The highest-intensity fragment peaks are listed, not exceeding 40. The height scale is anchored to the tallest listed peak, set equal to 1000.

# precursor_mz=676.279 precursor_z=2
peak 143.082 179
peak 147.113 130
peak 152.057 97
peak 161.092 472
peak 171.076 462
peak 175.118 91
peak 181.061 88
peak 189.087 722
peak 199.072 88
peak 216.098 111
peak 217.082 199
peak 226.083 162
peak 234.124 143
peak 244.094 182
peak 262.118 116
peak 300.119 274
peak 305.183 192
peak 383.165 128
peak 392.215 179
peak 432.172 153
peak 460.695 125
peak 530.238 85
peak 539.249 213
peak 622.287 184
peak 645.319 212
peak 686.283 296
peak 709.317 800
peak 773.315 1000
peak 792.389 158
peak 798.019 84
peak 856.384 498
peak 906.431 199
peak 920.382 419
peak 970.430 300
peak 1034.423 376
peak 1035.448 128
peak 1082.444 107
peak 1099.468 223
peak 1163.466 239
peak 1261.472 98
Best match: TSENFSM(+15.99)M(+15.99)SGTK [99%]
PTMs: oxidation on M7 and oxidation on M8
Formula: C53H86N14O23S2
Matched intensity: 83%
From protein: Calcium-transporting ATPase (EHI_054830, C4M2K1)
Residues: 241-252
Taxon: Entamoeba histolytica
Precursor neutral mass: 1350.543 Da
Fragment assignments: y1 at 147.11 | a2 at 161.09 | b2-H2O at 171.08 | b2 at 189.09 | int SE-H2O at 199.07 | int EN-CO at 216.10 | int SE at 217.08 | int EN-H2O at 226.08 | int NF-CO at 234.12 | int EN at 244.09 | int NF at 262.12 | b3-H2O at 300.12 | y3 at 305.18 | y4 at 392.22 | b4 at 432.17 | y8++ at 460.70 | y5 at 539.25 | y6-CH4SO at 622.29 | y6 at 686.28 | y7-CH4SO at 709.32 | y7 at 773.32 | y8-CH4SO at 856.38 | y8 at 920.38 | y9-CH4SO at 970.43 | y9 at 1034.42 | y10-CH4SO at 1099.47 | y10 at 1163.47

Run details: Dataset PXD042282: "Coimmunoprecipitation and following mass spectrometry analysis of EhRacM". The sample originates from Entamoeba histolytica HM-1:IMSS. Experimental condition: strain: HM-1:IMSS; material: trophozoites; genotype: HA-EhRacM overexpression; treatment: DSP crosslinking; medium: BIS medium; extract: anti-HA co-immunoprecipitation eluate. Proteins were proteolysed with trypsin. Data acquired on Orbitrap Fusion Lumos.